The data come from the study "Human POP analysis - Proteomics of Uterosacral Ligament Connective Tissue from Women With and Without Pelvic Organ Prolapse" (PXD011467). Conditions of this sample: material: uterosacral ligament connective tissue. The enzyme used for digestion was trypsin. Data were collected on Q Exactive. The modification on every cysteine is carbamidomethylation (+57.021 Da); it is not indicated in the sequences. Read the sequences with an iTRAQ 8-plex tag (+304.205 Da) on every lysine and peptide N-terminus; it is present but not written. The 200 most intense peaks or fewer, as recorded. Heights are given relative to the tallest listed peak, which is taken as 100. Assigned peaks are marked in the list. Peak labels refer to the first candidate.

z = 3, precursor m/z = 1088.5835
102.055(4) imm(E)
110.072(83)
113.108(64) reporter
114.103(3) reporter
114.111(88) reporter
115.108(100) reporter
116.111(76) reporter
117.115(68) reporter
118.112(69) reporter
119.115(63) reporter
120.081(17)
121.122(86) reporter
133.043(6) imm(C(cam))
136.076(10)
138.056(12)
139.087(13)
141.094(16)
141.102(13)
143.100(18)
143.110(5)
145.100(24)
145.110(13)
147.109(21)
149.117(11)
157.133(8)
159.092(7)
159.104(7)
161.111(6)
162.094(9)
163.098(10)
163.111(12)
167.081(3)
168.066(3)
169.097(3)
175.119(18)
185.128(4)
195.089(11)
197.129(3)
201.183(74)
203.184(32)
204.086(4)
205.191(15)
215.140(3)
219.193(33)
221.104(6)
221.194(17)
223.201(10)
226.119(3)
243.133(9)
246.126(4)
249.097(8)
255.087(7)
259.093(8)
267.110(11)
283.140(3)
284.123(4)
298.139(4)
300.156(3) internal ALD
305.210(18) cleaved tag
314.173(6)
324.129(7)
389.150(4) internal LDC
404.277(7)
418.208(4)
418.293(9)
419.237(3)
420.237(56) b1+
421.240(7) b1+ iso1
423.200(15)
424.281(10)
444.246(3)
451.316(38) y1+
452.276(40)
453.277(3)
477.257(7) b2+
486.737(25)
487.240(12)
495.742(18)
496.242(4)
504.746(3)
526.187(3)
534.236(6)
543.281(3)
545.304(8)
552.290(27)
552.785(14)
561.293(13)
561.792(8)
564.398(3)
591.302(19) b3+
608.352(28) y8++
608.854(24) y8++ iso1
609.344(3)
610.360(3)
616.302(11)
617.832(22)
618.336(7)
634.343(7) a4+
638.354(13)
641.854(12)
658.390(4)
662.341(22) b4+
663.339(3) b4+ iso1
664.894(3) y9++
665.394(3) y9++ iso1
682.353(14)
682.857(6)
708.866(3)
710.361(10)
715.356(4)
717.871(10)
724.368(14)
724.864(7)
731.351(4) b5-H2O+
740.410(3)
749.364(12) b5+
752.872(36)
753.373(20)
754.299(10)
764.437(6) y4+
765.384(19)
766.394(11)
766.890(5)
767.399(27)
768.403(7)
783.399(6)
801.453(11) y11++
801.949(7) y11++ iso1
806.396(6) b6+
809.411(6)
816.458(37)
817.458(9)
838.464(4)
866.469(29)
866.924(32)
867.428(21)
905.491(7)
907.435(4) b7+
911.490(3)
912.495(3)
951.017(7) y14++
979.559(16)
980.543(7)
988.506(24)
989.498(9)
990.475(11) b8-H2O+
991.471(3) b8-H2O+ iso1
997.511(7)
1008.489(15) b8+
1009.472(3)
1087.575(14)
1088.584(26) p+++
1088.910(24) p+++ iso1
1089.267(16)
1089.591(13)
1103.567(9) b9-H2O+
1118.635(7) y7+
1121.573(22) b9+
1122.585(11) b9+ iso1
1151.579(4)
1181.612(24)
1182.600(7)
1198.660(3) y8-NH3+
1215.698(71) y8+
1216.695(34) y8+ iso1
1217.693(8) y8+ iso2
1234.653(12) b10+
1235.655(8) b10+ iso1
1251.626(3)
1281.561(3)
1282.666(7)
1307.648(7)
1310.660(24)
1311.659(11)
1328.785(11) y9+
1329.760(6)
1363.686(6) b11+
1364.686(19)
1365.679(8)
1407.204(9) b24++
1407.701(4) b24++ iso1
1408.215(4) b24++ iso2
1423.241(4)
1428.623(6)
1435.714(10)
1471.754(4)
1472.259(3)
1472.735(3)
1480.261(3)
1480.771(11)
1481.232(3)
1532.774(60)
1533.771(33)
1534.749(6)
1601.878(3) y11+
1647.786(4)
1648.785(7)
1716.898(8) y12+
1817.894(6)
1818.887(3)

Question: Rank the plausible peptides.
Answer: DGNASGTTLLEALDCILPPTRPTDK
Est. probability: 99%

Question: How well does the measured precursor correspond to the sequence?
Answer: theoretical_mz=1088.5849; error=-1.3 ppm.

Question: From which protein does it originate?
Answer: Elongation factor 1-alpha 1 (EEF1A1, P68104), residues 220 to 244; the same sequence is also encoded elsewhere (other genes: 1).